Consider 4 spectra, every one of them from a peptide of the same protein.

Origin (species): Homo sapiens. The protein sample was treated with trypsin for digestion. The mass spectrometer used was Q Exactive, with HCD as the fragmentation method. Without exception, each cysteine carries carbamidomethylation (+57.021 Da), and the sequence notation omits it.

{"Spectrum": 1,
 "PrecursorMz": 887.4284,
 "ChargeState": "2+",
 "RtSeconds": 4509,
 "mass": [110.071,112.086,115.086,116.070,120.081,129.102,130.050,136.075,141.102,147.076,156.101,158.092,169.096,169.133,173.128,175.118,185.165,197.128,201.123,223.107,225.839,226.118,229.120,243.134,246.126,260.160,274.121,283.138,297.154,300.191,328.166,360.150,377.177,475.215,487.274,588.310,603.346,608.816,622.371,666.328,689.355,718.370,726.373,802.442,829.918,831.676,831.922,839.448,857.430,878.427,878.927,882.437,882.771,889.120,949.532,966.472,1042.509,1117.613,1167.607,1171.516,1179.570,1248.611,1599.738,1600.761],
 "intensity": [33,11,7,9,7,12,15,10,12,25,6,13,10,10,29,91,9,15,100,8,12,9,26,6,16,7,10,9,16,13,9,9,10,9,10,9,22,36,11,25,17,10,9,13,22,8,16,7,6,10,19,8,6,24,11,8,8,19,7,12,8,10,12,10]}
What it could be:
1) DIVDDNEVRDLISDR, 99%
Ion assignments:
m/z 112.086: imm R-NH3
m/z 158.092: y1-NH3
m/z 175.118: y1
m/z 201.123: a2
m/z 229.120: b2
m/z 300.191: a3
m/z 360.150: y3-NH3
m/z 377.177: y3
m/z 487.274: y8^2
m/z 603.346: y5
m/z 608.816: y10^2
m/z 666.328: y11^2
m/z 718.370: y6
m/z 829.918: y14^2
m/z 878.427: p-H2O^2
m/z 878.927: p-NH3^2
m/z 1171.516: b10
m/z 1599.738: b14

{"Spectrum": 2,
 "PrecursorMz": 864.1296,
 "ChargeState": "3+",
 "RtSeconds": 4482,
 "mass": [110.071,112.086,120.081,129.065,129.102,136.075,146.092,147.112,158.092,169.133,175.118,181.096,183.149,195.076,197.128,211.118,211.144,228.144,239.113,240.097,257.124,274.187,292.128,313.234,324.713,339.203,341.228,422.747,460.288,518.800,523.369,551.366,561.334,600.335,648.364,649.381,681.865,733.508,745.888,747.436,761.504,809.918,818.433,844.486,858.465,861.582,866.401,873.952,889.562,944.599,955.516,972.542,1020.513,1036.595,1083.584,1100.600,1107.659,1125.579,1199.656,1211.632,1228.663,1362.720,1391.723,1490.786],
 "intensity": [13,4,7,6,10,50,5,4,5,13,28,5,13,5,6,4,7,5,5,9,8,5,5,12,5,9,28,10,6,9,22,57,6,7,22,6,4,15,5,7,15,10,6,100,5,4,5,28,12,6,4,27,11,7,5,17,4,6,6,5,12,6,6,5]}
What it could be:
1) RAIPLPIQM(+15.99)YYQQQPVSTSVVR, 99%
Ion assignments:
m/z 112.086: imm R-NH3
m/z 136.075: imm Y
m/z 158.092: y1-NH3
m/z 169.133: internal PV-CO
m/z 175.118: y1
m/z 183.149: internal IP-CO
m/z 197.128: internal PV
m/z 211.118: b2-NH3
m/z 211.144: internal IP
m/z 228.144: b2
m/z 257.124: internal QQ
m/z 274.187: y2
m/z 292.128: internal YQ
m/z 313.234: a3
m/z 324.713: b6^2
m/z 339.203: internal PIQ
m/z 341.228: b3
m/z 422.747: y8^2
m/z 460.288: y4
m/z 518.800: b9^2
m/z 523.369: a5
m/z 551.366: b5
m/z 561.334: y5
m/z 600.335: b10^2
m/z 648.364: y6
m/z 681.865: b11^2
m/z 733.508: a7
m/z 745.888: b12^2
m/z 747.436: y7
m/z 761.504: b7
m/z 809.918: b13^2
m/z 844.486: y8
m/z 873.952: b14^2
m/z 889.562: b8
m/z 955.516: y9-NH3
m/z 972.542: y9
m/z 1020.513: y17^2
m/z 1036.595: b9
m/z 1083.584: y10-NH3
m/z 1100.600: y10
m/z 1125.579: y19^2
m/z 1199.656: b10
m/z 1211.632: y11-NH3
m/z 1228.663: y11
m/z 1362.720: b11
m/z 1391.723: y12
m/z 1490.786: b12

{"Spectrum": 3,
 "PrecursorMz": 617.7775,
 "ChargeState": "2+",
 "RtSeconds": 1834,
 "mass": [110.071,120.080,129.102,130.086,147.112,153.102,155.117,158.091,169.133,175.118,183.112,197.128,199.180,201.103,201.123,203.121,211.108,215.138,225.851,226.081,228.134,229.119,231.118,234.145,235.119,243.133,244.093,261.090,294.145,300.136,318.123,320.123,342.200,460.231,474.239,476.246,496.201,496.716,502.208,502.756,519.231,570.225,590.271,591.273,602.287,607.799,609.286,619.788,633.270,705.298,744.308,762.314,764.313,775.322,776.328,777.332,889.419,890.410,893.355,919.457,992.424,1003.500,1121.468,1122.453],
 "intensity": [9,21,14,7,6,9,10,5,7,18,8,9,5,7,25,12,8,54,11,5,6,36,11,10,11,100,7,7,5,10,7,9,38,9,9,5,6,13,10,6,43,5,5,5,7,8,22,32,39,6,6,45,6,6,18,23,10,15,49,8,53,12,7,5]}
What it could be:
1) IEVMENPSCR, 99%
Ion assignments:
m/z 158.091: y1-NH3
m/z 175.118: y1
m/z 201.123: internal EV-CO
m/z 211.108: internal EV-H2O
m/z 215.138: a2
m/z 226.081: internal EN-H2O
m/z 229.119: internal EV
m/z 243.133: b2
m/z 244.093: internal EN
m/z 261.090: internal ME
m/z 318.123: y2-NH3
m/z 342.200: b3
m/z 496.716: y8^2
m/z 502.208: y4-NH3
m/z 519.231: y4
m/z 602.287: b5
m/z 633.270: y5
m/z 744.308: y6-H2O
m/z 762.314: y6
m/z 893.355: y7
m/z 992.424: y8
m/z 1121.468: y9

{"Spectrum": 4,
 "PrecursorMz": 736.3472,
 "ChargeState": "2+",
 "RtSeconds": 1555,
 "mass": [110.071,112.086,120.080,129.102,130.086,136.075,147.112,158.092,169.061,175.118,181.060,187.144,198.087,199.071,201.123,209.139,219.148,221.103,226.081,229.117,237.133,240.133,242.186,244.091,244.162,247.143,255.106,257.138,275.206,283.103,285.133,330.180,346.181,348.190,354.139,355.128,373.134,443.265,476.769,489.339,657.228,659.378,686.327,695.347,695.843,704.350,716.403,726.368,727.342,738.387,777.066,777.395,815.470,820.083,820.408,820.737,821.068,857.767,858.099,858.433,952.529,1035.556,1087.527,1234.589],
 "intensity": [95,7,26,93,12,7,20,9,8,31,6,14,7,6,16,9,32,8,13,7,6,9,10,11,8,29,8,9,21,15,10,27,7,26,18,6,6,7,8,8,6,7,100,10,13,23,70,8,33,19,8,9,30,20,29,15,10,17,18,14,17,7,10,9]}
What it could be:
1) ENEM(+15.99)HVGSLLNGR, 99%
Ion assignments:
m/z 110.071: imm H
m/z 112.086: imm R-NH3
m/z 158.092: y1-NH3
m/z 175.118: y1
m/z 226.081: b2-H2O
m/z 244.091: b2
m/z 346.181: y3
m/z 373.134: b3
m/z 476.769: y9^2
m/z 657.228: b5
m/z 659.378: y6
m/z 704.350: p-CH4SO^2
m/z 716.403: y7
m/z 727.342: p-H2O^2
m/z 815.470: y8
m/z 952.529: y9

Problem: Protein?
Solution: AT-rich interactive domain-containing protein 2 (ARID2, Q68CP9).